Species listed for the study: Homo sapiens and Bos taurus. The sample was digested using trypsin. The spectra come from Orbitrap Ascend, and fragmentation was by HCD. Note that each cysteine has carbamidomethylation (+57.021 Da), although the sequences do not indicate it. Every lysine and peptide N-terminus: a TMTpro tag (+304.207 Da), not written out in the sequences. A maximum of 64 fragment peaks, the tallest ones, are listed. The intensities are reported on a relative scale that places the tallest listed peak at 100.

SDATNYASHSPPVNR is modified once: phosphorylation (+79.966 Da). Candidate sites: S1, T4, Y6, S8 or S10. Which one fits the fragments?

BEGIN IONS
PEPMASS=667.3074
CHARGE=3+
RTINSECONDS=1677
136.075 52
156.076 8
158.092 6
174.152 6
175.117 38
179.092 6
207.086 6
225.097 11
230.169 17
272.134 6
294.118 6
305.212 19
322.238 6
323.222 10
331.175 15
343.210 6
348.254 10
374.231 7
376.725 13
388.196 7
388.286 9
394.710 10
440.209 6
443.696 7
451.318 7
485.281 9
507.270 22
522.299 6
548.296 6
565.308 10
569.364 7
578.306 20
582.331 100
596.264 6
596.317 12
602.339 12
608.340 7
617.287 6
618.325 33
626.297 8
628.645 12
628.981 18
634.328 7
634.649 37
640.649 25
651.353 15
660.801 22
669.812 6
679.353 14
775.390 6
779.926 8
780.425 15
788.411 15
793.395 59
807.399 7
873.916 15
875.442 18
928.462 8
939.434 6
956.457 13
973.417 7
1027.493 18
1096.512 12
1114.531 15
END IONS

The answer is S10, corresponding to SDATNYASHS[Phospho]PPVNR. S10 fits y7²⁺ at 443.696, b9²⁺ at 626.297 and b8 at 1114.531; the alternative, S8, fails to. b6 at 956.457, b7 at 1027.493 and b8 at 1114.531 can be matched with the modification on S10, but not with it on Y6. The ions b5 at 793.395, b7 at 1027.493 and b8 at 1114.531 fit S10 and not T4.

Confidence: high, 99%
Annotation:
136.075 → Imm-Y
158.092 → y1-NH3
175.117 → y1
207.086 → internal SH-H2O
225.097 → internal SH
272.134 → y2-NH3
305.212 → tag ion
394.710 → y7-H3PO4²⁺
443.696 → y7²⁺
485.281 → y4
507.270 → b2
565.308 → y5-NH3
578.306 → b3
582.331 → y5
617.287 → b9-H2O²⁺
626.297 → b9²⁺
634.649 → precursor-H3PO4³⁺
651.353 → y6-H3PO4
660.801 → b10-H3PO4²⁺
679.353 → b4
775.390 → b5-H2O
788.411 → y7-H3PO4
793.395 → b5
807.399 → b13-H3PO4²⁺
875.442 → y8-H3PO4
928.462 → a6
939.434 → b6-NH3
956.457 → b6
973.417 → y8
1027.493 → b7
1096.512 → b8-H2O
1114.531 → b8